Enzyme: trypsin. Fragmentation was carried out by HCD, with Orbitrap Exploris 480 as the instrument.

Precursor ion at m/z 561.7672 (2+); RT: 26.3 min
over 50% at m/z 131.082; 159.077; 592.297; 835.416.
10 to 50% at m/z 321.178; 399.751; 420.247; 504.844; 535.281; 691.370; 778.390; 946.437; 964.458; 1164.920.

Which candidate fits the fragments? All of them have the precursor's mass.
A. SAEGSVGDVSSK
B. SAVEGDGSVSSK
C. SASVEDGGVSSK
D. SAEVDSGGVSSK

Choose A, SAEGSVGDVSSK. Per candidate, the matched b and y ions number 9 for A, 4 for B, 4 for C and 5 for D.

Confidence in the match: 99%
Assigned peaks:
m/z 321.178: y3+
m/z 420.247: y4+
m/z 535.281: y5+
m/z 592.297: y6+
m/z 691.370: y7+
m/z 778.390: y8+
m/z 835.416: y9+
m/z 964.458: y10+
m/z 159.077: b2+
m/z 946.437: y10-H2O+
m/z 131.082: a2+